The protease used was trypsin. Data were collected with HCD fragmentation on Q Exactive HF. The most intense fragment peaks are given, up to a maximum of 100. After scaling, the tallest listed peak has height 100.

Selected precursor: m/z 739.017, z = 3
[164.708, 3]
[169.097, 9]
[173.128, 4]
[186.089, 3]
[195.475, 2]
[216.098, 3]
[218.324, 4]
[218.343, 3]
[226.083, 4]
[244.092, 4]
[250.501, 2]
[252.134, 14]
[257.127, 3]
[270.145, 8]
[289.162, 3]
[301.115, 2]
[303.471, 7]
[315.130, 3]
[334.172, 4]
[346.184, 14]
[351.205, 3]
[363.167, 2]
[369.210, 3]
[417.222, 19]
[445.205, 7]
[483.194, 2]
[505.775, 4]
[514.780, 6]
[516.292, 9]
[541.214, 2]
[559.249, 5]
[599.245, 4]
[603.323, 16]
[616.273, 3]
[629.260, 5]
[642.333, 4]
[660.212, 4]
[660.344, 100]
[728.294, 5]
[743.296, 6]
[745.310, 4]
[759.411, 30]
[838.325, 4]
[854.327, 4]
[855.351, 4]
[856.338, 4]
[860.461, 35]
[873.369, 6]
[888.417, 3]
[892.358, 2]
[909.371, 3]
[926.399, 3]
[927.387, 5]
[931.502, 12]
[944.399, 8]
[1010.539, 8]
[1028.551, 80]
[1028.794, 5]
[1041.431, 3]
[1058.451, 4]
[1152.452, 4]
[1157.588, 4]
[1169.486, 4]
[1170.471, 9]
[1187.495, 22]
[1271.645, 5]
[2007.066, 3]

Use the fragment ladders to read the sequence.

Precursor at m/z 739.017 and 3+, hence neutral mass 2214.029 Da.

y ladder as read from the C-terminus, with water plus a proton (19.018) as the base:
y? 289.162: +270.144 = a gap that could be N + R
y? 346.184: +57.022 = G
y? 417.222: +71.038 = A
y? 516.292: +99.070 = V
y? 603.323: +87.031 = S
y? 660.344: +57.021 = G
y? 759.411: +99.067 = V
y? 860.461: +101.050 = T
y? 931.502: +71.041 = A
y? 1028.551: +97.049 = P
y? 1157.588: +129.037 = E
y? 1271.645: +114.057 = N
End of the y ladder to MH+: 943.39 = residues left unassigned

Start at 1.007 (a proton) and follow the b series from the N-terminus:
b? 445.205: +444.198 = residues left unassigned
b? 559.249: +114.044 = N
b? 616.273: +57.024 = G
b? 745.310: +129.037 = E
b? 873.369: +128.059 = Q
b? 944.399: +71.030 = A
b? 1058.451: +114.052 = N
b? 1187.495: +129.044 = E

Reading, N- to C-terminus: {444.198}NGEQANEPATVGSVAG{270.144} (unresolved stretches are given as masses).

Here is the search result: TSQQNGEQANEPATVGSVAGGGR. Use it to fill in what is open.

444.198 Da is TSQQ, whose residues add up to 444.197.
270.144 Da is GGR, whose residues add up to 270.144.
Total: 2214.026 Da calculated, 2214.029 Da from the precursor.

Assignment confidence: confident, 99%
Fragment matches: 289.162 y3, 346.184 y4, 417.222 y5, 516.292 y6, 603.323 y7, 660.344 y8, 759.411 y9, 860.461 y10, 931.502 y11, 1028.551 y12, 514.780 y12 2+, 1157.588 y13, 1271.645 y14, 445.205 b4, 559.249 b5, 616.273 b6, 745.310 b7, 873.369 b8, 944.399 b9, 1058.451 b10, 1187.495 b11, 642.333 y8-H2O, 1010.539 y12-H2O, 505.775 y12-H2O 2+, 599.245 b6-NH3, 728.294 b7-NH3, 856.338 b8-NH3, 926.399 b9-H2O, 927.387 b9-NH3, 1041.431 b10-NH3, 1169.486 b11-H2O, 1170.471 b11-NH3, 169.097 int(PA), 186.089 int(AN), 216.098 int(SQ), 226.083 int(NE-H2O), 244.092 int(NE), 252.134 int(PAT-H2O), 257.127 int(QQ), 270.145 int(PAT), 301.115 int(NGE), 315.130 int(GEQ)